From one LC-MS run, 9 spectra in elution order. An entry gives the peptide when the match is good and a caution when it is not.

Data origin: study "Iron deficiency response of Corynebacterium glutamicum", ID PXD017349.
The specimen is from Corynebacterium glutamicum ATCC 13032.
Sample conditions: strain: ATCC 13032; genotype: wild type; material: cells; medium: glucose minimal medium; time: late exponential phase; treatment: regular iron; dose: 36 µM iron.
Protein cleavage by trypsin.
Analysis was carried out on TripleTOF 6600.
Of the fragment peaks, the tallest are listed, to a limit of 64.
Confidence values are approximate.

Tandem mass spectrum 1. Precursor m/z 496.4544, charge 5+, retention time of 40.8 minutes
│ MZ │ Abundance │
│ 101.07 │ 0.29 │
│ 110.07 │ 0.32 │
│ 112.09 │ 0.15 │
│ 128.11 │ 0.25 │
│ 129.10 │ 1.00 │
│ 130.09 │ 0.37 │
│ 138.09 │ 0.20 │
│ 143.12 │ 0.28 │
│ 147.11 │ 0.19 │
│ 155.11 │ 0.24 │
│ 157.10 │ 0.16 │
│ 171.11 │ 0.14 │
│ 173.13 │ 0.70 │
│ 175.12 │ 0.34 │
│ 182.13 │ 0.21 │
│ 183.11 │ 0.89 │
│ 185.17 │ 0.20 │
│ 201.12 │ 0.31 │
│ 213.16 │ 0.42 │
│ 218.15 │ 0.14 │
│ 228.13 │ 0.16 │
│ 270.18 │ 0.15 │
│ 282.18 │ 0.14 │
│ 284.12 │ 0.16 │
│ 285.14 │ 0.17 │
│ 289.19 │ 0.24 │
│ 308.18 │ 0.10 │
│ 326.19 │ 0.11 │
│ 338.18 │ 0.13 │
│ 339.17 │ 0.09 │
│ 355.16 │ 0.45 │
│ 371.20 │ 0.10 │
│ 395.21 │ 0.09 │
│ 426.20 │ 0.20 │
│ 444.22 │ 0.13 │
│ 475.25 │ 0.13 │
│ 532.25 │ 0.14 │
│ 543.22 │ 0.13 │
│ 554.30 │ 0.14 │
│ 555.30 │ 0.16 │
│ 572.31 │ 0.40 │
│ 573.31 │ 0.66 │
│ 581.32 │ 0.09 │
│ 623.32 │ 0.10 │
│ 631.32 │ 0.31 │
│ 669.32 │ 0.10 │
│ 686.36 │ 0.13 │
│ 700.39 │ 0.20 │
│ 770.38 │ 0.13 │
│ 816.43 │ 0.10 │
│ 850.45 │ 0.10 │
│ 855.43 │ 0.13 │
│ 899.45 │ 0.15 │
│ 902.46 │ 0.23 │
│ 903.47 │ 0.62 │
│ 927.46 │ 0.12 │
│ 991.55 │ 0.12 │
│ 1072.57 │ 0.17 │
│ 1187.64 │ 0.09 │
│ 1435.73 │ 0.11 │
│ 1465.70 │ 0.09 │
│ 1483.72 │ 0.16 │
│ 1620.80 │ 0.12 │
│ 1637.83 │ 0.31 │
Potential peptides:
- GVQVQLTDHGREELERVNNER	0.90
Modifications: none | Theoretical neutral mass: 2477.2371 Da | Explained intensity: 25% | Organism: Corynebacterium glutamicum
Peaks accounted for: {"imm Q": 101.07, "imm H": 110.07, "imm R-NH3": 112.09, "a_2": 129.10, "b_2": 157.10, "y_1": 175.12, "y_4": 532.25, "y_5": 631.32, "y_6-NH3": 770.38, "y_7-NH3": 899.45, "y_15++": 927.46, "y_12-NH3": 1483.72, "y_13-NH3": 1620.80, "y_13": 1637.83}

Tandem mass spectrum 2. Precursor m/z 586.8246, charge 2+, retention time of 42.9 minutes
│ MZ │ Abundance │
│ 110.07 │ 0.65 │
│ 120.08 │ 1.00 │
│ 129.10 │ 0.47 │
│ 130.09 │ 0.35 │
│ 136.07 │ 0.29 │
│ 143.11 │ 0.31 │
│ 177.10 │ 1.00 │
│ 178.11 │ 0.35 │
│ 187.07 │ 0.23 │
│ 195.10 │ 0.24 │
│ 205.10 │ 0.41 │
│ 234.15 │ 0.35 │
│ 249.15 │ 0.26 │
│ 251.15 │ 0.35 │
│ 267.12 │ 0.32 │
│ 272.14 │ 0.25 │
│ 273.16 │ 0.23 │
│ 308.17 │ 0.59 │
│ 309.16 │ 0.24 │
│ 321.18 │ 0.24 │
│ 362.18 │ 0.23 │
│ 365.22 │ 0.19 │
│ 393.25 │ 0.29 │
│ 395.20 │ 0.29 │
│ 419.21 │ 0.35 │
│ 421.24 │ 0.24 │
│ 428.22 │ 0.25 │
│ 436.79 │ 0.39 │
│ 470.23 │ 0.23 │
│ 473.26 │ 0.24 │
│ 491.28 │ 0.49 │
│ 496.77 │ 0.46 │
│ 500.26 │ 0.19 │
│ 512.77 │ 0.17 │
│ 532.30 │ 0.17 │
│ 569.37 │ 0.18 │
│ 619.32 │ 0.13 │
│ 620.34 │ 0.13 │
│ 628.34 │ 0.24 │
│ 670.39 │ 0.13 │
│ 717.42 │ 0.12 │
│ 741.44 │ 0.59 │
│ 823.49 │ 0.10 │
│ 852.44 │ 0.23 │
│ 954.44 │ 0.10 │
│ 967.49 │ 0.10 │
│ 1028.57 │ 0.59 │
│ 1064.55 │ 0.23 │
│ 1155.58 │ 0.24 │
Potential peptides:
- GFVQLHGLSSK	0.99
Modifications: none | Theoretical neutral mass: 1171.6350 Da | Explained intensity: 42% | Organism: Corynebacterium glutamicum
Peaks accounted for: {"imm H": 110.07, "imm F": 120.08, "y_1-NH3": 130.09, "a_2": 177.10, "b_2": 205.10, "y_2": 234.15, "internal LHG": 308.17, "y_3": 321.18, "internal HGLS": 395.20, "y_5-H2O": 473.26, "y_5": 491.28, "y_6": 628.34, "y_7": 741.44}

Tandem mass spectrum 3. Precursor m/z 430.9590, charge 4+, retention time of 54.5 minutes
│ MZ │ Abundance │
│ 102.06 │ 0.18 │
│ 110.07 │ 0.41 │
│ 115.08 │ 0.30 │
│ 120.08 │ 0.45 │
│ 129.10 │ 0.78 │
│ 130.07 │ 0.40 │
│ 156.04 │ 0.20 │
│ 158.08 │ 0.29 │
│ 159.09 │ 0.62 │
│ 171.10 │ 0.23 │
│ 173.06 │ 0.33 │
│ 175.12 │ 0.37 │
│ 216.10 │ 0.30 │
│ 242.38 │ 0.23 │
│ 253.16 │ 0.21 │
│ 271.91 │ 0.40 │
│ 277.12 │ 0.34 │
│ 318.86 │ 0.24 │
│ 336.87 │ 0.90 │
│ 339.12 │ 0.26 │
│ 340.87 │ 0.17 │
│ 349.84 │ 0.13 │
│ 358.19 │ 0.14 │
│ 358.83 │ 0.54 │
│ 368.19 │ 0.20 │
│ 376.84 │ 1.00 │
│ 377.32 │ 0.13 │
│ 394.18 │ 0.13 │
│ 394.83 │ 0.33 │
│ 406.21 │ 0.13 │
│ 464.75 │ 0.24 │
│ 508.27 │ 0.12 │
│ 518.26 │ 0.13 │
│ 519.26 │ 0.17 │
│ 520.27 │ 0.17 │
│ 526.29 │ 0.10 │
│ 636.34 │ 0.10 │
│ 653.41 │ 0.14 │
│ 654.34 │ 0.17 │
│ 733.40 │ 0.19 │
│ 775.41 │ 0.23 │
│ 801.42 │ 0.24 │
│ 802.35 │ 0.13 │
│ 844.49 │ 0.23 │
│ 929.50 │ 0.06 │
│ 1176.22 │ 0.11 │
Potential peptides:
- DGAWSQFKFEGGVHR	0.90
Modifications: none | Theoretical neutral mass: 1719.8118 Da | Explained intensity: 20% | Organism: Corynebacterium glutamicum
Peaks accounted for: {"imm H": 110.07, "imm F": 120.08, "imm W": 159.09, "b_2": 173.06, "y_1": 175.12, "y_5-NH3": 508.27, "y_6": 654.34, "y_8": 929.50}

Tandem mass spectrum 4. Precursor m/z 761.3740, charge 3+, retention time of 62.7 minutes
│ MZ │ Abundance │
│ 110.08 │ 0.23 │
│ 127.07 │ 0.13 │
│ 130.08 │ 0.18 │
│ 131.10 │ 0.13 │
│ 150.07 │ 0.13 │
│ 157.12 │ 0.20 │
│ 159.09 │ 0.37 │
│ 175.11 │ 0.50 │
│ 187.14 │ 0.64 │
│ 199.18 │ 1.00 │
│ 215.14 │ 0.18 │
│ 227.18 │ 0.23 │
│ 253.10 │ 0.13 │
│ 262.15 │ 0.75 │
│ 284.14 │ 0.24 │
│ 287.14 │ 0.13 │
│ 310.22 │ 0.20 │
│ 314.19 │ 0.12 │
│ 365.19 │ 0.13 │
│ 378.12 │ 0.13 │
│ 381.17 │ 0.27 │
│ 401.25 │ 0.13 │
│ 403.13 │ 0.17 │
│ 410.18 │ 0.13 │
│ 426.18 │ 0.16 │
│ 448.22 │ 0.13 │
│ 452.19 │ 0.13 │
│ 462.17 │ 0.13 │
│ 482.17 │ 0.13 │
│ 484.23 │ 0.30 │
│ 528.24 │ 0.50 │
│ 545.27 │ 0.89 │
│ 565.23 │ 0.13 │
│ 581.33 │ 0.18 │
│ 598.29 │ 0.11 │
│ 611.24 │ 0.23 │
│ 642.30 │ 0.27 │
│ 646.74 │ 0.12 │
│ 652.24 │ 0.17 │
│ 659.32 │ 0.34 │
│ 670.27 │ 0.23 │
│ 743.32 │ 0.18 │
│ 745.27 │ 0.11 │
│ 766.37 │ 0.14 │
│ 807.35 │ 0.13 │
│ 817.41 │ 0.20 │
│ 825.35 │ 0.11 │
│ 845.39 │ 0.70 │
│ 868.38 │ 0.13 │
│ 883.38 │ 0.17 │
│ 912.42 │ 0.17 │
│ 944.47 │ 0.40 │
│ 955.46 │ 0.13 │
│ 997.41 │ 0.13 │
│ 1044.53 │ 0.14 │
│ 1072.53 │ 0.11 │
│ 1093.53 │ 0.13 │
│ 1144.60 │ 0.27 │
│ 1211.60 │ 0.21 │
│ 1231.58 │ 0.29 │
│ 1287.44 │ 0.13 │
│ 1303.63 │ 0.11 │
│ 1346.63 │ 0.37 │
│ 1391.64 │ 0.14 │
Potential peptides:
- IITIEGDGHDSTVVWNPGESR	0.90
Modifications: none | Theoretical neutral mass: 2281.0975 Da | Explained intensity: 39% | Organism: Corynebacterium glutamicum
Peaks accounted for: {"imm W": 159.09, "a_2": 199.18, "b_2": 227.18, "y_2": 262.15, "b_3-H2O": 310.22, "y_4": 448.22, "y_5-NH3": 528.24, "y_5": 545.27, "y_6": 659.32, "y_7": 845.39, "y_8": 944.47, "y_12": 1346.63}

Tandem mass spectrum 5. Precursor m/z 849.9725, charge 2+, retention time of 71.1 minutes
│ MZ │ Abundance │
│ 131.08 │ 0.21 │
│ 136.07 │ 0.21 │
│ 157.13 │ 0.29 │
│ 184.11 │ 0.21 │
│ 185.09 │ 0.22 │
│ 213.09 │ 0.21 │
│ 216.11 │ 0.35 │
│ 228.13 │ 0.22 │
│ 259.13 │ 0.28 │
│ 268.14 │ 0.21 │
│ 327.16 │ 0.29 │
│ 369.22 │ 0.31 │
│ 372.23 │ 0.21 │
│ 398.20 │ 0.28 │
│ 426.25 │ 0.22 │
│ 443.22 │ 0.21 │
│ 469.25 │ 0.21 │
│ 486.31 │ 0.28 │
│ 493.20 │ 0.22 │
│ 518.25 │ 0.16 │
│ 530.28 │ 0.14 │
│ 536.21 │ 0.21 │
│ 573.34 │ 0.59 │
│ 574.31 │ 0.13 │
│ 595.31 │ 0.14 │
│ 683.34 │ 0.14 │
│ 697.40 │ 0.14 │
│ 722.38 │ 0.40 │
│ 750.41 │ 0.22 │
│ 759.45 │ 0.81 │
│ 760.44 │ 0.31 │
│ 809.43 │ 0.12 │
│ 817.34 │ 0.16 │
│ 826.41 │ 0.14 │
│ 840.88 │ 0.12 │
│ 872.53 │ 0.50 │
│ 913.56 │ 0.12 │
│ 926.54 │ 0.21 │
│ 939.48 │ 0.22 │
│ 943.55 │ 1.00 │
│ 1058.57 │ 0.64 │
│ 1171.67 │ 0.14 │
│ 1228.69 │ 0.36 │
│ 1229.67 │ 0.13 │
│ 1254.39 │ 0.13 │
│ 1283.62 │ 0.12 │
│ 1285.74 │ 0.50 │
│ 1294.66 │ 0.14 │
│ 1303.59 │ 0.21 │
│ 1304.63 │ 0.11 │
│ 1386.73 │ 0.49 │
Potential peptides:
- LAQTGGIDAIVSSPLTR	0.98
Modifications: none | Theoretical neutral mass: 1697.9312 Da | Explained intensity: 38% | Organism: Corynebacterium glutamicum
Peaks accounted for: {"a_2": 157.13, "y_3-NH3": 372.23, "y_4": 486.31, "y_5": 573.34, "y_7": 759.45, "b_9-H2O": 809.43, "y_8": 872.53, "y_9-NH3": 926.54, "y_9": 943.55, "y_10": 1058.57, "y_11": 1171.67, "y_12": 1228.69}

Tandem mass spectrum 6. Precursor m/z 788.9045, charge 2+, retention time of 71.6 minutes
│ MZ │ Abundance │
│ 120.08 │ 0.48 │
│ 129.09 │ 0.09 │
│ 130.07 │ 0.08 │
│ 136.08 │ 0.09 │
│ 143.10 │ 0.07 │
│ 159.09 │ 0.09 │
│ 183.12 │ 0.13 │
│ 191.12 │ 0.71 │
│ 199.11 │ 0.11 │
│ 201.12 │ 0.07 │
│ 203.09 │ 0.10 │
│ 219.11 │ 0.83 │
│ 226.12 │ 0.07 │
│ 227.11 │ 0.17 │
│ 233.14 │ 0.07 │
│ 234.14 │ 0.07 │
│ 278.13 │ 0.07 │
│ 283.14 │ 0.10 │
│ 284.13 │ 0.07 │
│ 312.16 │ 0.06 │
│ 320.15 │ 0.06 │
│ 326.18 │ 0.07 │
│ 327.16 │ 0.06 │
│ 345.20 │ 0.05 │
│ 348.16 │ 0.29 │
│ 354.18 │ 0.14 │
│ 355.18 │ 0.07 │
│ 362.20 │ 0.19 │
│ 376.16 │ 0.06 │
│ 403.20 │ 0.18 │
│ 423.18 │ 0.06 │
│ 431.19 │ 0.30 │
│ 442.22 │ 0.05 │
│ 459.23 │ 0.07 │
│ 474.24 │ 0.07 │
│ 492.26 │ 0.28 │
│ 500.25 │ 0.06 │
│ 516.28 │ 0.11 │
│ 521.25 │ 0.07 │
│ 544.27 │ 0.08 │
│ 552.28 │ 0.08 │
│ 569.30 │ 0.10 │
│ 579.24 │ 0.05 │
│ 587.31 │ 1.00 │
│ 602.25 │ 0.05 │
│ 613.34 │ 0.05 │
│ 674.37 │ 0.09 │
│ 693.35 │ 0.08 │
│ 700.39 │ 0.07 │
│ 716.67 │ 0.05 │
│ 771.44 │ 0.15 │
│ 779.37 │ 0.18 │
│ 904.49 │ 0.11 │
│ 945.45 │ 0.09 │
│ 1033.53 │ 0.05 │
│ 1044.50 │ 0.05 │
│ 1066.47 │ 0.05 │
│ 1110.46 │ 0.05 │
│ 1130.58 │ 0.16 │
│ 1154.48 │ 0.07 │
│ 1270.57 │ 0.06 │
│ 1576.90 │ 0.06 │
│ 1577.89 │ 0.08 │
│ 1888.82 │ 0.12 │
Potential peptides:
- AFEVPEGFIPQGASK	0.99
Modifications: none | Theoretical neutral mass: 1575.7933 Da | Explained intensity: 56% | Organism: Corynebacterium glutamicum
Peaks accounted for: {"imm F": 120.08, "a_2": 191.12, "b_2": 219.11, "internal PQ": 226.12, "y_2": 234.14, "internal PQG": 283.14, "b_3": 348.16, "internal PQGA": 354.18, "y_4": 362.20, "internal PEGF": 431.19, "a_5": 516.28, "b_5": 544.27, "y_6-H2O": 569.30, "y_6": 587.31, "y_7": 700.39, "y_9": 904.49, "y_10": 1033.53, "y_11": 1130.58}

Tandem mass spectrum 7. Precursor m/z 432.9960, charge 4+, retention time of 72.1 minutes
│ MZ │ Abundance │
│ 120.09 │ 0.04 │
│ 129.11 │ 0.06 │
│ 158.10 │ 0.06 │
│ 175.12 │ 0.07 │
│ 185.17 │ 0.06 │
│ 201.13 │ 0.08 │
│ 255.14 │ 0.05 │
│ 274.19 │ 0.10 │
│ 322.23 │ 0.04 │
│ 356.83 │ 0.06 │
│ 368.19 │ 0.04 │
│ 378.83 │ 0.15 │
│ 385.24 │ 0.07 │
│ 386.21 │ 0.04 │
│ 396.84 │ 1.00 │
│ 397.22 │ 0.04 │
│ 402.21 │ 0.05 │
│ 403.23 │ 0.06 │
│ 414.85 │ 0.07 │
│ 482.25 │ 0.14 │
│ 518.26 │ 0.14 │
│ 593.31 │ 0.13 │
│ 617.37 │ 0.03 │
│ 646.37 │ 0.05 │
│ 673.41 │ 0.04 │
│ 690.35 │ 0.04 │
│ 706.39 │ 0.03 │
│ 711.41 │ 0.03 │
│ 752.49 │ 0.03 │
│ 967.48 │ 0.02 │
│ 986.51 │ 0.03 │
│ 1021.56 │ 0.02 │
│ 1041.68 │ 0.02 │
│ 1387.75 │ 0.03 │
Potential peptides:
- LVEPLRDLFKDEVR	0.90
Modifications: none | Theoretical neutral mass: 1727.9570 Da | Explained intensity: 21% | Organism: Corynebacterium glutamicum
Peaks accounted for: {"y_1-NH3": 158.10, "y_1": 175.12, "y_2": 274.19, "y_3-NH3": 386.21, "y_6++": 397.22, "y_3": 403.23, "y_4": 518.26, "y_5": 646.37, "y_8": 1021.56, "y_11": 1387.75}

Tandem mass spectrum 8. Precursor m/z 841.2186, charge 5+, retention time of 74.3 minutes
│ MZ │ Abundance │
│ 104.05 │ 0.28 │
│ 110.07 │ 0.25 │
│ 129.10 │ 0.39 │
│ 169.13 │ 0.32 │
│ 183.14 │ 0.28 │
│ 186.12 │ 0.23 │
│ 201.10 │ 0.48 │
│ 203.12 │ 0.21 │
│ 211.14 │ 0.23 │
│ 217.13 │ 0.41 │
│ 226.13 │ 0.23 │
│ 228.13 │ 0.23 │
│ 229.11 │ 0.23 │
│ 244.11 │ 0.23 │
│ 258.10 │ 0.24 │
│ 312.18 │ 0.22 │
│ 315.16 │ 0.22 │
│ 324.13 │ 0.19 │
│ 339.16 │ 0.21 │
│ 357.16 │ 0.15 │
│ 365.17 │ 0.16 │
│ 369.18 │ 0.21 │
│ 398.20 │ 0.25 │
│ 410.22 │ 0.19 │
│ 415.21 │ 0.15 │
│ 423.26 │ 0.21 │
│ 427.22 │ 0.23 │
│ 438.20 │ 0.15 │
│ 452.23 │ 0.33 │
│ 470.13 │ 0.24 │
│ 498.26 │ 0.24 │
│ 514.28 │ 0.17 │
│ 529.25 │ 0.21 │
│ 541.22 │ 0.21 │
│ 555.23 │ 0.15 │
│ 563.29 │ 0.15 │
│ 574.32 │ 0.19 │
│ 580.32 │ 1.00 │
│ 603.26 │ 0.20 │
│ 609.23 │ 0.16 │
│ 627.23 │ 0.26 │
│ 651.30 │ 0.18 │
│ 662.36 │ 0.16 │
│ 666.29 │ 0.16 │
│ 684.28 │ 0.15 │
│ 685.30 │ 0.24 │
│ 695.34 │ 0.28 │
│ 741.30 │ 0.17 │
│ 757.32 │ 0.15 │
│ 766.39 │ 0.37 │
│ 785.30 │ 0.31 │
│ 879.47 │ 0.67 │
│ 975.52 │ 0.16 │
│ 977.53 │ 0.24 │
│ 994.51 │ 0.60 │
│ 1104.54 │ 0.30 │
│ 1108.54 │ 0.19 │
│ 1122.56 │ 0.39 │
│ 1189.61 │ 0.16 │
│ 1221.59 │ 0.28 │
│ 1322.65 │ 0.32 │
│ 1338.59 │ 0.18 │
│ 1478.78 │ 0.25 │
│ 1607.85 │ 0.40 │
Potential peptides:
- MSGNNVLMVSGTDEHGTPLLVQADKEGVTVQDLADKYNR	0.90
Modifications: none | Theoretical neutral mass: 4201.0420 Da | Explained intensity: 33% | Organism: Corynebacterium glutamicum
Peaks accounted for: {"imm M": 104.05, "internal EHG": 324.13, "y_3": 452.23, "y_4-NH3": 563.29, "y_4": 580.32, "b_6": 603.26, "y_5": 695.34, "y_6": 766.39, "y_7": 879.47, "y_8": 994.51, "y_9-H2O": 1104.54, "b_32+++": 1108.54, "y_9": 1122.56, "y_11": 1322.65, "y_13": 1478.78}

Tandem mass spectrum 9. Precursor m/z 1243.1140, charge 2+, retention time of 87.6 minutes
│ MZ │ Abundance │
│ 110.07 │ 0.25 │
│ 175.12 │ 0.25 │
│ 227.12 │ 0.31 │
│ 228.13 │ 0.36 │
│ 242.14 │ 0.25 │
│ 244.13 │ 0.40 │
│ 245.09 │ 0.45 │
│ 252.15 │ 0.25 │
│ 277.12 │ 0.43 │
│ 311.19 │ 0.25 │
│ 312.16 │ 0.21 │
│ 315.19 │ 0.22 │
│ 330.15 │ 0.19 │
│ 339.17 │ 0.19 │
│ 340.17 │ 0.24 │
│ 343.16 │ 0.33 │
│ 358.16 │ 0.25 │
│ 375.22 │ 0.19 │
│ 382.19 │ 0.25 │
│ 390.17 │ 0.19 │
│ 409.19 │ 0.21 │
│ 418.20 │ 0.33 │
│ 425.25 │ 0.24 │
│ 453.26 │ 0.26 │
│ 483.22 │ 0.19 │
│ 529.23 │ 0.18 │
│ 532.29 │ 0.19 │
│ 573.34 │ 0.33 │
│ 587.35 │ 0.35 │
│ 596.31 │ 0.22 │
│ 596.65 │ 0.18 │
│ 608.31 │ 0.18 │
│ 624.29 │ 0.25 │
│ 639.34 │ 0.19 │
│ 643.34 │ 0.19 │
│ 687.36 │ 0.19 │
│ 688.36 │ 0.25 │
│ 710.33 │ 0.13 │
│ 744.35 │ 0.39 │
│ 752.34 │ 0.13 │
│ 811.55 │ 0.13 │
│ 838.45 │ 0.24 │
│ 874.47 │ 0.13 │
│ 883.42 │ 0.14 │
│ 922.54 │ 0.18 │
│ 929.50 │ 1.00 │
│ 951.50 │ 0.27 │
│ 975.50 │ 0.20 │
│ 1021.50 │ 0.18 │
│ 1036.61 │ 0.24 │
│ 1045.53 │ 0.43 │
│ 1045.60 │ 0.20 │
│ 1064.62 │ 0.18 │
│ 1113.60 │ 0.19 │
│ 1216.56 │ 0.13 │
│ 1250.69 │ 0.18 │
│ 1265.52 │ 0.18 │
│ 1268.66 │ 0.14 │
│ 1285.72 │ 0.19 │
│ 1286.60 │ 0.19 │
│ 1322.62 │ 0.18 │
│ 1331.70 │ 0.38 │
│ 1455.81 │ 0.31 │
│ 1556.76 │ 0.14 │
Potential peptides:
- IGGIDELPEFELQDLEPTAGWR	0.60
- other	0.40
Peaks accounted for: {"y_1": 175.12, "y_11++": 643.34, "y_6": 687.36, "y_8": 929.50, "b_14": 1556.76}